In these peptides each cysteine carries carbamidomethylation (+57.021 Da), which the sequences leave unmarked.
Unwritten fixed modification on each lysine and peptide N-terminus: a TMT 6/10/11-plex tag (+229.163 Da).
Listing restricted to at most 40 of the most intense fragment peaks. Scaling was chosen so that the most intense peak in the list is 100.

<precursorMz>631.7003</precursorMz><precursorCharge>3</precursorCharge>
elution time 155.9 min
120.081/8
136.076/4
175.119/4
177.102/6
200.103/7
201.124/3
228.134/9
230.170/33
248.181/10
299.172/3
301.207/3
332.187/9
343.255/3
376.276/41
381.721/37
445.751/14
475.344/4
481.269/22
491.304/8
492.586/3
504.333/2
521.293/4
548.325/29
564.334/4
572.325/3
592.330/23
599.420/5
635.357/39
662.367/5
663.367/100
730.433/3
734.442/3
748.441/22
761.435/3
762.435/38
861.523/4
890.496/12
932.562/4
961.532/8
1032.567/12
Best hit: AYGAAVQAAILSGDK (almost certain, 99%)
Modifications: only the fixed ones; Mass error: +0.9 ppm; Matched intensity: 75%; Cleavages seen: 13 of 14; Observed mass: 1892.079 Da
Marked peaks: 376.276 -> y1, 491.304 -> y2, 548.325 -> y3, 635.357 -> y4, 748.441 -> y5, 861.523 -> y6, 932.562 -> y7, 301.207 -> b1, 521.293 -> b3, 592.330 -> b4, 663.367 -> b5, 762.435 -> b6, 890.496 -> b7, 961.532 -> b8, 1032.567 -> b9, 730.433 -> y5-H2O, 564.334 -> a4, 734.442 -> a6, 200.103 -> int. QA, 201.124 -> int. LS, 228.134 -> int. VQ, 299.172 -> int. AVQ, 136.076 -> imm. Y, 230.170 -> tag ion

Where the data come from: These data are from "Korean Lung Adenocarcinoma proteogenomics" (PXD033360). Sample: Homo sapiens. Recorded for this sample: material: lung tissue; clinical group: never-smoker lung adenocarcinoma without EGFR or ALK alteration; extract: tryptic peptides, high-pH reversed-phase fraction, global proteome; fraction: 10. Proteins were digested with trypsin. Instrument: Q Exactive, HCD.